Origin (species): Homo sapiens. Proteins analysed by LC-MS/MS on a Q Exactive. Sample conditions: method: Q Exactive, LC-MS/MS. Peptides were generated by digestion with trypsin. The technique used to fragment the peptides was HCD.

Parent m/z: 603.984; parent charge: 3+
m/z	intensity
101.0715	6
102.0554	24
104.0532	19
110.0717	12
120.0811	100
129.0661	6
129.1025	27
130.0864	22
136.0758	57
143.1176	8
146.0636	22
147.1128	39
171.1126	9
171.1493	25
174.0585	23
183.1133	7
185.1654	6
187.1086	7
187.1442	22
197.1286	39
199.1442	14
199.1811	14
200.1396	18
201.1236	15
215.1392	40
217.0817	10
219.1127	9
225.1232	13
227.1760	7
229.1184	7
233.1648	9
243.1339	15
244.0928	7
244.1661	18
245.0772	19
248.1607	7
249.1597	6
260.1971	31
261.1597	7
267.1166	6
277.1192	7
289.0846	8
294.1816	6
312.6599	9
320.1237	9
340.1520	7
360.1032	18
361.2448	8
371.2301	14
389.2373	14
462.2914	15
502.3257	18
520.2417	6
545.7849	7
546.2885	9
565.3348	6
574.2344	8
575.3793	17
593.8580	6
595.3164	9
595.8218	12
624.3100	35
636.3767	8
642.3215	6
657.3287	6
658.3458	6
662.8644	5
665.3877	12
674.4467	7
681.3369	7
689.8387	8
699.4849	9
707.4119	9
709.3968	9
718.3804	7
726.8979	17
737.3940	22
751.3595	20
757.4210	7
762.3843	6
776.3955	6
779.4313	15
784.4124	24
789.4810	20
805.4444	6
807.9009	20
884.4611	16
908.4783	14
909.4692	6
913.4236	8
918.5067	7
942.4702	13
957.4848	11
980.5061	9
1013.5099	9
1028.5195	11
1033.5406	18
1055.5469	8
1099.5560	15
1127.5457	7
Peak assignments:
- 147.1128: y1
- 260.1971: y2
- 389.2373: y3
- 502.3257: y4
- 665.3877: y5
- 779.4313: y6
- 908.4783: y7
- 1055.5469: y8
- 662.8644: y10^2+
- 726.8979: y11^2+
- 784.4124: y12^2+
- 243.1339: b2
- 642.3215: b5
- 129.1025: y1-H2O
- 130.0864: y1-NH3
- 371.2301: y3-H2O
- 718.3804: y11-NH3^2+
- 225.1232: b2-H2O
- 340.1520: b3-H2O
- 624.3100: b5-H2O
- 312.6599: b5-H2O^2+
- 737.3940: b6-H2O
- 884.4611: b7-H2O
- 1013.5099: b8-H2O
- 1127.5457: b9-H2O
- 102.0554: a1
- 215.1392: a2
- 201.1236: internal LD-CO
- 229.1184: internal LD
- 233.1648: internal LF-CO
- 244.0928: internal DQ
- 261.1597: internal LF
- 277.1192: internal FE
- 520.2417: internal ENYI
- 101.0715: imm Q
- 120.0811: imm F
- 136.0758: imm Y
Match: ELDQRLFENYIELK
Reliability: secure
Formula: C82H128N20O26; Share of listed intensity explained: 49%; Cleavages seen: 12 of 13; Source protein: Exocyst complex component 2 (EXOC2, Q96KP1); Organism: Homo sapiens; Residues whose order the peaks leave open: E1-L2